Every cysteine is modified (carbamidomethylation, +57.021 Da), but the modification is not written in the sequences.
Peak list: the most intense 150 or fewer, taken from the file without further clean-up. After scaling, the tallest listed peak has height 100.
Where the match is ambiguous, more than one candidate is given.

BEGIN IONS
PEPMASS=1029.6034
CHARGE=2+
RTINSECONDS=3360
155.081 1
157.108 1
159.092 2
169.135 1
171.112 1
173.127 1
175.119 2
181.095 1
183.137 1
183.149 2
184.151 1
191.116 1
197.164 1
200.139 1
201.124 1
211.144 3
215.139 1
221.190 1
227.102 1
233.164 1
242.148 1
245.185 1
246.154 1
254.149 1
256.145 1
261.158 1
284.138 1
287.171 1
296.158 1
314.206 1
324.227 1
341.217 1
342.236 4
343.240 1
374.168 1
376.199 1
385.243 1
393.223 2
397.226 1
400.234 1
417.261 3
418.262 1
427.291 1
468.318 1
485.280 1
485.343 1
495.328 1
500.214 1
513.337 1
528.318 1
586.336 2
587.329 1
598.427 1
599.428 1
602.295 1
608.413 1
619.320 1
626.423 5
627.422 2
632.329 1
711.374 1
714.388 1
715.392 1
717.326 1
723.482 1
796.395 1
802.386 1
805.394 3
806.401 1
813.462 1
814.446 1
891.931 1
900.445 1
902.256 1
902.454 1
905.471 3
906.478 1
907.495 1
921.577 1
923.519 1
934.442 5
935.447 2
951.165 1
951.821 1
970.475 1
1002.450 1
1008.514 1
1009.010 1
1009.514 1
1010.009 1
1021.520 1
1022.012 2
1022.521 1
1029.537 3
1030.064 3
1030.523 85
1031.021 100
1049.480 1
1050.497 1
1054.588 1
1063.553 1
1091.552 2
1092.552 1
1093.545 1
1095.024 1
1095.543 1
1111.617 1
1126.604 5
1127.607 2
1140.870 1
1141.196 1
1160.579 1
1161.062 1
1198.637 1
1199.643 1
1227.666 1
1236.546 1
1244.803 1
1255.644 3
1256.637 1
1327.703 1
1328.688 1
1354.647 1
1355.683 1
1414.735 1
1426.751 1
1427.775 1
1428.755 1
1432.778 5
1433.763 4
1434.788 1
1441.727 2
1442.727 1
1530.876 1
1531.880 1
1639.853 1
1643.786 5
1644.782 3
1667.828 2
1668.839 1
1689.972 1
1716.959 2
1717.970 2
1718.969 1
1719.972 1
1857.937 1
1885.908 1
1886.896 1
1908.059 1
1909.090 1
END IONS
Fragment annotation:
626.423 → b6
1432.778 → y14
342.236 → y3
1716.959 → b17
159.092 → imm(W)
1717.970 → b17 M+1
627.422 → b6 M+1
598.427 → a6
1530.876 → b16
513.337 → b5
1718.969 → b17 M+2
1531.880 → b16 M+1
608.413 → b6-H2O
343.240 → y3 M+1
1244.803 → b12
921.577 → b9
1909.090 → b19-H2O
245.185 → y2
200.139 → b2
485.343 → a5
723.482 → b7
528.318 → y4
1719.972 → b17 M+3
341.217 → internal ILGG
314.206 → internal SLL
796.395 → y8-H2O
495.328 → b5-H2O
397.226 → internal WPL
324.227 → y3-H2O
385.243 → internal ASLL
427.291 → internal SLLL
287.171 → b3
296.158 → internal PPT
599.428 → a6 M+1
Top candidate: KASLLLPPTPILGGGDWPLL 90%
Calculated monoisotopic mass: 2057.1925 Da | Matched intensity: 11% | Bonds covered: 10 of 19 | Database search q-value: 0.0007 | Precursor neutral mass: 2057.192 Da | Peptide ends: one end was not made by the enzyme

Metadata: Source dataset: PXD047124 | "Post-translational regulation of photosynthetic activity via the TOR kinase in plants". The specimen is from Nicotiana benthamiana. Conditions of this sample: material: leaf; treatment: AZD-8055 (TOR inhibitor); dose: 10 µM. The digesting enzyme was trypsin. Instrument used: Q Exactive. Fragmentation used: HCD.